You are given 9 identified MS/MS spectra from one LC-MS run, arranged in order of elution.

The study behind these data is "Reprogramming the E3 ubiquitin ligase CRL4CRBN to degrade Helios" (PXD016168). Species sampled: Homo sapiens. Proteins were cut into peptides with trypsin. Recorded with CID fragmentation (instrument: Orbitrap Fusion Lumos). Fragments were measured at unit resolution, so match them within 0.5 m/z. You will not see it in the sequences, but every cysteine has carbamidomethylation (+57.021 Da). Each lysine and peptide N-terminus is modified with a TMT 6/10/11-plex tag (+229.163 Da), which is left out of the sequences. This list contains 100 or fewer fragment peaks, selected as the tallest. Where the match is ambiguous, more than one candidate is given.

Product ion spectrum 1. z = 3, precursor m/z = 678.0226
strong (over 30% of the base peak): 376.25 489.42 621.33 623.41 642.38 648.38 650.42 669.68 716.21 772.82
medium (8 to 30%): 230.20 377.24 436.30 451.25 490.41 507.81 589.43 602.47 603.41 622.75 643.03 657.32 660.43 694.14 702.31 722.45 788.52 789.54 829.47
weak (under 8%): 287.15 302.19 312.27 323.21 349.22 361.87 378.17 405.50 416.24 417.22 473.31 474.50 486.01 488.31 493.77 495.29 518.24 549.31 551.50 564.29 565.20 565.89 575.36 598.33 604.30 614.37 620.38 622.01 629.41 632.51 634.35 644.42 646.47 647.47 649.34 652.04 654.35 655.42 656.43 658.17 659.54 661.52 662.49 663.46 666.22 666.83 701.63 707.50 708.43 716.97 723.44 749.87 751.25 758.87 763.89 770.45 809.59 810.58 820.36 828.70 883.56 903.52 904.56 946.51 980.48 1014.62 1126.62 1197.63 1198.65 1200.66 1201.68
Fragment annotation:
- 772.82: b(10)(2+)
- 489.42: y(2)
- 716.21: b(9)(2+)
- 623.41: b(3)
- 376.25: y(1)
- 602.47: y(3)
- 622.75: b(8)(2+)
- 490.41: y(2)+i
- 788.52: y(4)
- 722.45: b(4)
- 495.29: b(2)
- 723.44: b(4)+i
- 903.52: y(5)
Candidate: QHQVSCCDWLLK [0.99]

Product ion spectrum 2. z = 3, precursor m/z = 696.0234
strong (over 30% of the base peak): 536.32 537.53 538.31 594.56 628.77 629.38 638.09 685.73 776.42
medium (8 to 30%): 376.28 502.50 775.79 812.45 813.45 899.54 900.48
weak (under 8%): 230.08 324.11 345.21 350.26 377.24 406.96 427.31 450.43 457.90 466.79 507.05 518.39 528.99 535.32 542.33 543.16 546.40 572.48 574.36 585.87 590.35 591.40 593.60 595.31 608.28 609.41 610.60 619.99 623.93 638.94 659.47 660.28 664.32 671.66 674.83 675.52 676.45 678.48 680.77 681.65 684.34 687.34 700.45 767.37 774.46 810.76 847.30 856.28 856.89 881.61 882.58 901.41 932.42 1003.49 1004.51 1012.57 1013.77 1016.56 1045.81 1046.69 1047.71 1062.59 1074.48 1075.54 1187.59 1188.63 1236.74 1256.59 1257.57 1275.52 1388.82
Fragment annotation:
- 536.32: y(2)
- 594.56: b(10)(2+)
- 628.77: b(11)-18(2+)
- 638.09: b(11)(2+)
- 376.28: y(1)
- 502.50: b(8)(2+)
- 775.79: b(13)(2+)
- 899.54: y(5)
- 812.45: y(4)
- 377.24: y(1)+i
- 457.90: b(7)-18(2+)
- 1074.48: b(9)
- 1075.54: b(9)+i
- 1003.49: b(8)
- 466.79: b(7)(2+)
- 450.43: y(5)(2+)
- 1257.57: b(11)-17
- 1187.59: b(10)
- 406.96: y(4)(2+)
- 932.42: b(7)
Candidate: DQEGDSAAALSLYCK [0.90]

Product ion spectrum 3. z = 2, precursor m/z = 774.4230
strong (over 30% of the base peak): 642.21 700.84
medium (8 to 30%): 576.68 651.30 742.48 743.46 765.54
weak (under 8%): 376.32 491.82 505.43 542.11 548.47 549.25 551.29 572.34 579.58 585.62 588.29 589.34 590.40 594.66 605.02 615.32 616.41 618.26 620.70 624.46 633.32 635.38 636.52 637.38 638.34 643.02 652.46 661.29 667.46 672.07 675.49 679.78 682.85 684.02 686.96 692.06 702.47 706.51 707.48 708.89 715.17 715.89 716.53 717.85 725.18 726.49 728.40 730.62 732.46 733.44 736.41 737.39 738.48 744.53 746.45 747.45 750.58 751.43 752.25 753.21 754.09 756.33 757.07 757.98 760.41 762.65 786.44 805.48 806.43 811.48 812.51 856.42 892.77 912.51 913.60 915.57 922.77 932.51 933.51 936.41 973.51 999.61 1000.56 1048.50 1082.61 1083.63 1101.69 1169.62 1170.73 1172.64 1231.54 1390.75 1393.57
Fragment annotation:
- 912.51: y(5)
- 376.32: y(1)
- 1172.64: b(7)
- 636.52: b(3)
- 635.38: y(3)-17
- 747.45: b(4)-18
- 637.38: b(3)+i
Candidate: FQMEMYIK [0.90]

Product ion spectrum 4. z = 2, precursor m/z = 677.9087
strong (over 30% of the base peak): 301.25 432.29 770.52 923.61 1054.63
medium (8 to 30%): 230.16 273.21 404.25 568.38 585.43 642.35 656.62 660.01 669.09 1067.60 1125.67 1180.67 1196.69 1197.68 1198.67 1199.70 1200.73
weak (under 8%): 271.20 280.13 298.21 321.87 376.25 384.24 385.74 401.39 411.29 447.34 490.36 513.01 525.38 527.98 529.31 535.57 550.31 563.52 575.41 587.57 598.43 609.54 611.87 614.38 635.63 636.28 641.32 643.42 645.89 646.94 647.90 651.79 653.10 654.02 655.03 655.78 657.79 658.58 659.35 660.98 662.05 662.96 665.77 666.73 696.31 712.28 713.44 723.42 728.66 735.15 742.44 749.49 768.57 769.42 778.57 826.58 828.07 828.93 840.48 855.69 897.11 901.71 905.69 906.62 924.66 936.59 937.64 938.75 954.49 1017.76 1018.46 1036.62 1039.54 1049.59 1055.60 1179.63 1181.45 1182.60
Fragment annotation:
- 923.61: y(8)
- 770.52: b(5)
- 432.29: b(2)
- 1054.63: y(9)
- 301.25: b(1)
- 585.43: y(5)
- 669.09: p-18(2+)
- 642.35: b(4)
- 1180.67: b(9)
- 404.25: a(2)
- 273.21: a(1)
- 1067.60: b(8)
- 568.38: y(5)-17
- 742.44: a(5)
- 954.49: b(7)
- 924.66: y(8)+i
- 713.44: y(6)
- 936.59: b(7)-18
- 826.58: y(7)
- 614.38: a(4)
- 1055.60: y(9)+i
- 906.62: y(8)-17
- 527.98: y(9)(2+)
- 401.39: y(3)
- 1036.62: y(9)-18
- 643.42: b(4)+i
Candidate: AMPLQPSILR [0.99]

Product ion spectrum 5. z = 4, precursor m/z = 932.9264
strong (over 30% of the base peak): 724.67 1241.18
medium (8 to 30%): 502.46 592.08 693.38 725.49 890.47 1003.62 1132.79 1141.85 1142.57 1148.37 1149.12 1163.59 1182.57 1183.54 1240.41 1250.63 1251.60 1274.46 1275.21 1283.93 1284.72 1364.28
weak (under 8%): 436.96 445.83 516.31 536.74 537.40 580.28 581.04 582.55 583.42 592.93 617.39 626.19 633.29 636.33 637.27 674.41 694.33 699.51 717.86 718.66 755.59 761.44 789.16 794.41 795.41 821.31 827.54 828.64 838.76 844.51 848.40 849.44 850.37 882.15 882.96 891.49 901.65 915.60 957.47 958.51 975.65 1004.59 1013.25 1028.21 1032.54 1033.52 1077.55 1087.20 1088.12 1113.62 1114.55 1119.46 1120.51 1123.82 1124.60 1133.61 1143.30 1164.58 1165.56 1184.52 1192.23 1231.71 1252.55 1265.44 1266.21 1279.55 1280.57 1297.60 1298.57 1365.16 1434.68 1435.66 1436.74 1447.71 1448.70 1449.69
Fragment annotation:
- 724.67: y(13)(2+)
- 1240.41: y(24)(2+)
- 592.08: y(10)(2+)
- 1141.85: b(21)(2+)
- 1148.37: y(22)(2+)
- 890.47: b(7)
- 1163.59: b(9)
- 1250.63: b(10)
- 1274.46: b(24)(2+) or y(25)-18(2+)
- 1003.62: b(8) or b(19)-18(2+)
- 1283.93: y(25)(2+)
- 1251.60: b(10)+i
- 1182.57: y(10)
- 693.38: y(6)
- 502.46: b(8)(2+)
- 1132.79: b(21)-18(2+)
- 1183.54: y(10)+i
- 1435.66: b(12)+i
- 794.41: y(7)
- 1434.68: b(12)
- 891.49: b(7)+i
- 694.33: y(6)+i
- 957.47: y(8)
- 1448.70: y(13)+i
- 1447.71: y(13)
- 636.33: y(5)
- 795.41: y(7)+i
- 958.51: y(8)+i
- 761.44: b(6)
- 674.41: b(5)
- 617.39: b(4)
- 516.31: b(3)
- 637.27: y(5)+i
Candidate: QASTGSELCSPSPGSGSFGEEPPAPQYTGPFCGR [0.99]

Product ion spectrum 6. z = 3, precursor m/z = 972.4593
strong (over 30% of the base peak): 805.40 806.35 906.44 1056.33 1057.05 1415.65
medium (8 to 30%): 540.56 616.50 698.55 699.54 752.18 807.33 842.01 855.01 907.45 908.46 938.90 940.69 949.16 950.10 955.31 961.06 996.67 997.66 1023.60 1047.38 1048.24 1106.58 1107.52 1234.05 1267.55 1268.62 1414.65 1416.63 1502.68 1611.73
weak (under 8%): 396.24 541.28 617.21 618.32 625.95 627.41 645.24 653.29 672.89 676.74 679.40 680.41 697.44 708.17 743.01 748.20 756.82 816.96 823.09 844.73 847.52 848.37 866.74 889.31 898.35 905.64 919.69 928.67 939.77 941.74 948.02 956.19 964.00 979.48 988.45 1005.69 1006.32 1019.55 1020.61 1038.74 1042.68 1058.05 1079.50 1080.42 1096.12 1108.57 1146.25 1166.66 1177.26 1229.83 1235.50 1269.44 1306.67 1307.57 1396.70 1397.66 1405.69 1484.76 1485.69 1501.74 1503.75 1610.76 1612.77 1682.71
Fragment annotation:
- 805.40: y(7)
- 806.35: y(7)+i
- 1056.33: b(18)(2+)
- 906.44: y(8)
- 907.45: y(8)+i
- 1414.65: b(11)
- 949.16: b(16)(2+)
- 996.67: b(17)-18(2+)
- 1267.55: b(10)
- 540.56: b(8)(2+)
- 1106.58: y(10)
- 1396.70: b(11)-18
- 1019.55: y(9)
- 1005.69: b(17)(2+)
- 847.52: b(6)
- 1166.66: b(9)
- 1501.74: y(14)
- 653.29: y(12)(2+)
- 1079.50: b(8)
- 1610.76: b(13)
- 848.37: b(6)+i
- 1306.67: b(23)(2+)
- 645.24: b(4)
- 627.41: b(4)-18
- 905.64: b(15)(2+)
Candidate: QESASDMTSTFPVAQSLTPGSMEER [0.99]

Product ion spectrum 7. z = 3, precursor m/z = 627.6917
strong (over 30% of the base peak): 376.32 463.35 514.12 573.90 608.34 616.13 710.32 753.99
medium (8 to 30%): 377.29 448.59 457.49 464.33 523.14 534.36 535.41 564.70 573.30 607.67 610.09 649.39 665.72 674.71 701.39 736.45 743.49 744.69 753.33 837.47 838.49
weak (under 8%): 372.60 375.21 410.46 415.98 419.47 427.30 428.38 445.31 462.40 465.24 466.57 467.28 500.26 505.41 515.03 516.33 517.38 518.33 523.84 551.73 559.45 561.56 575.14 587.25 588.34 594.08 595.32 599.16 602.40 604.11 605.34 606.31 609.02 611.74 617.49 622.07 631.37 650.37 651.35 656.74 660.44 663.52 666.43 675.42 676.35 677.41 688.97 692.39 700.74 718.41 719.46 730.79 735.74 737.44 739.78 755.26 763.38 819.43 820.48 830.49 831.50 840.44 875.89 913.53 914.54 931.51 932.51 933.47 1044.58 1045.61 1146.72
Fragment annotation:
- 710.32: b(12)(2+)
- 376.32: y(1)
- 463.35: y(2)
- 514.12: b(8)-18(2+)
- 534.36: y(3)
- 573.30: b(9)(2+)
- 464.33: y(2)+i
- 674.71: b(11)(2+) or y(11)-17(2+)
- 523.14: b(8)(2+)
- 744.69: b(13)-18(2+)
- 649.39: y(4)
- 377.29: y(1)+i
- 736.45: y(5)
- 457.49: b(7)-18(2+)
- 753.33: b(13)(2+)
- 837.47: y(6)
- 743.49: b(5)
- 535.41: y(3)+i
- 650.37: y(4)+i
- 737.44: y(5)+i
- 932.51: y(7)-18
- 1044.58: b(8)
- 830.49: b(6)
- 931.51: b(7)
- 819.43: y(6)-18
- 913.53: b(7)-18
- 516.33: y(3)-18
- 933.47: y(7)-18+i
Candidate: SEALLSTLTSDASK [0.99]

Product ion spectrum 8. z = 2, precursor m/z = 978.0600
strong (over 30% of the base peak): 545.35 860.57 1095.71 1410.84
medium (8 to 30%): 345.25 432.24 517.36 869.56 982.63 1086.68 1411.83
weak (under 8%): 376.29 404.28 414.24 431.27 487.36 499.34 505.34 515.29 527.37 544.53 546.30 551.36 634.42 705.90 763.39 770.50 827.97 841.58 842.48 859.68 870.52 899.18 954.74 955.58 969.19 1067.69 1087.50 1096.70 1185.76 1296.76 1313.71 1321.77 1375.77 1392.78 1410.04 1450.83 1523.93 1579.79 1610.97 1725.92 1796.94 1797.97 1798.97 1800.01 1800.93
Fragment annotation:
- 1410.84: y(10)
- 860.57: y(5)
- 545.35: b(3)
- 1095.71: b(8)
- 1086.68: y(7)
- 432.24: b(2)
- 869.56: b(6)
- 517.36: a(3)
- 982.63: b(7)
- 345.25: b(1)
- 1411.83: y(10)+i
- 770.50: b(5)
- 1185.76: y(8)
- 634.42: y(3)
- 404.28: a(2)
- 1610.97: y(12)
- 505.34: y(2)
- 527.37: b(3)-18
- 376.29: y(1)
- 969.19: p-18(2+)
- 841.58: a(6)
- 955.58: y(6)-18
- 1579.79: b(12)
- 763.39: y(4)
- 1321.77: b(10)
- 1450.83: b(11)
- 1096.70: b(8)+i
- 414.24: b(2)-18
- 1523.93: y(11)
- 1087.50: y(7)+i
- 546.30: b(3)+i
- 870.52: b(6)+i
Candidate: DSIPQVLLPEEEK [0.99]

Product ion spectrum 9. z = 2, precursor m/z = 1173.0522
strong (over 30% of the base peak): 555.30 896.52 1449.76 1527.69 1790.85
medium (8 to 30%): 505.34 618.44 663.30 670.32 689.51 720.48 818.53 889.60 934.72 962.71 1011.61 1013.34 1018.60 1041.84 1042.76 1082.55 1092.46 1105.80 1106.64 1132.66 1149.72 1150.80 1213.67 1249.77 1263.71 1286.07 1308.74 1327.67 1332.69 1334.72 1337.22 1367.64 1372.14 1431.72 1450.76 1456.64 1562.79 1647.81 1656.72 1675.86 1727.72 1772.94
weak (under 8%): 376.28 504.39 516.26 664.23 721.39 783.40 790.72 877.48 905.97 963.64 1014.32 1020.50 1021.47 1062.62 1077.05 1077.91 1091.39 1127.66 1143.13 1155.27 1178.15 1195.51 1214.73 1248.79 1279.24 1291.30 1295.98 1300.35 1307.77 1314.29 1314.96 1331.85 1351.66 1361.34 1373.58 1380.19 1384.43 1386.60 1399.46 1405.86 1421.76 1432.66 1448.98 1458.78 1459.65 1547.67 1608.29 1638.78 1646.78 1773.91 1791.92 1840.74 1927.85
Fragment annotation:
- 1790.85: b(15)
- 555.30: y(4)
- 1449.76: b(12)
- 896.52: y(7)
- 1527.69: y(13)
- 818.53: b(6)
- 1213.67: y(10)
- 1018.60: b(8)
- 1327.67: y(11)
- 1727.72: y(15)
- 1656.72: y(14)
- 1675.86: b(14)
- 1456.64: y(12)
- 618.44: b(4)
- 1334.72: b(11)
- 889.60: b(7)
- 689.51: b(5)
- 1263.71: b(10)
- 1562.79: b(13)
- 1132.66: b(9)
- 1011.61: y(8)
- 1772.94: b(15)-18
- 1082.55: y(9)
- 505.34: b(3)
- 670.32: y(5)
- 1450.76: b(12)+i
- 1431.72: b(12)-18
- 1927.85: y(17)
- 783.40: y(6)
- 1195.51: y(10)-18
- 1791.92: b(15)+i
- 1421.76: a(12)
- 1638.78: y(14)-18
- 1214.73: y(10)+i
Candidate: TSSLAEAENMADLIDGYCR [0.99]